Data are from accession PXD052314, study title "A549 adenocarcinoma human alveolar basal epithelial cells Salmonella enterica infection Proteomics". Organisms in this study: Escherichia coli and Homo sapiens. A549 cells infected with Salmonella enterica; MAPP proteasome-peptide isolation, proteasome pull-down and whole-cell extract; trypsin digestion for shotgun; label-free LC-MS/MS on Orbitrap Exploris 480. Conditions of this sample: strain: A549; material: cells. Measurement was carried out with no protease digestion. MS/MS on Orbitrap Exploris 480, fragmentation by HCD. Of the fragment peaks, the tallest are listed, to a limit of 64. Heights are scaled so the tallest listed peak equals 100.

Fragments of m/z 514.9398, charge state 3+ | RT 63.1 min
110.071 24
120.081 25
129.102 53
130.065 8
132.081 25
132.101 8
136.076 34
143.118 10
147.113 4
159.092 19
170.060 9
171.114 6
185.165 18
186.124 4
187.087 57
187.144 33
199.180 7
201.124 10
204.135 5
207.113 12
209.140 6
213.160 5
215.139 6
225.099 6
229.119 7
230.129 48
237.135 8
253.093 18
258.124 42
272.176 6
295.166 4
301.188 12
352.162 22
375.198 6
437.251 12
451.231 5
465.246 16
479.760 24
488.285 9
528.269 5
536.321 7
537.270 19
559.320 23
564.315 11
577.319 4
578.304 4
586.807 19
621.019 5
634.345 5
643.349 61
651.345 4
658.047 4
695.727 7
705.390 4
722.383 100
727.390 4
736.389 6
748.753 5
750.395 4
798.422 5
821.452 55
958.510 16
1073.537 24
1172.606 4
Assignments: y(3) +REA (375.20) | y(4) +I (488.29) | y(5) +A (559.32) | y(6) +Y (722.38) | y(7) +V (821.45) | y(8) +H (958.51) | y(8)(2+) (479.76) | y(9) +D (1073.54) | y(9)(2+) (537.27) | y(10) +V (1172.61) | y(10)(2+) (586.81) | y(11)(2+) +L (643.35) | y(12)(2+) +W (736.39) | b(2) +AW (258.12) | b(9)(2+) (528.27) | b(12)(2+) +IRE (727.39) | y(11)-H2O(2+) (634.35) | a(2) (230.13) | internal LV-CO (185.17) | internal HV-CO (209.14) | internal LV (213.16) | internal DH-CO (225.10) | internal HV (237.14) | internal DH (253.09) | internal VDH (352.16) | internal VDHV (451.23) | internal LVDH (465.25) | H immonium (110.07) | Y immonium (136.08) | W immonium (159.09)
Possible peptides:
#1 AWLVDHVYAIREA, probability 0.99
Mods: none
Formula: C72H107N19O19
Matched intensity: 63%
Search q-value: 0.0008
Residues whose order the peaks leave open: R11-E12